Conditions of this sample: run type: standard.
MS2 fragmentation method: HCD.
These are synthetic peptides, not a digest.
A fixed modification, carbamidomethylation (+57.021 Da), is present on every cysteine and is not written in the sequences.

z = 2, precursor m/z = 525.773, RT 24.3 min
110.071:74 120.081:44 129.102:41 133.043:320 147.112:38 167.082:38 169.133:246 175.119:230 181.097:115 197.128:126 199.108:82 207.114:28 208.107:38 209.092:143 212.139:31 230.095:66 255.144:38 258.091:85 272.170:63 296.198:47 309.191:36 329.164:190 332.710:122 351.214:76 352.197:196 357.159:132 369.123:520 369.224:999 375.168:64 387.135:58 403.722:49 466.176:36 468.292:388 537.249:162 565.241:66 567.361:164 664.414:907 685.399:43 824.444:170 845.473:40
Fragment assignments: y1 (175.119), y2 (272.170), y3 (369.224), y4 (468.292), y5 (567.361), y6 (664.414), y6(2+) (332.710), y7 (824.444), b3 (387.135), y2-NH3 (255.144), y3-H2O (351.214), y3-NH3 (352.197), b2-H2O (209.092), b3-H2O (369.123), b4-H2O (466.176), b5-H2O (565.241), a2 (199.108), internal PV-CO (169.133), internal PV (197.128), internal PC-CO (230.095), internal PC (258.091), internal PVV (296.198), internal CPV (357.159), immonium C(cam) (133.043)
Candidate peptides: {"EPCPVVPPR": 0.99}
Formula: C46H75N13O13S
Monoisotopic mass: 1049.5328 Da
Intensity explained: 84%
Measured neutral mass: 1049.531 Da
Order not fixed by the main ion series: E1-P2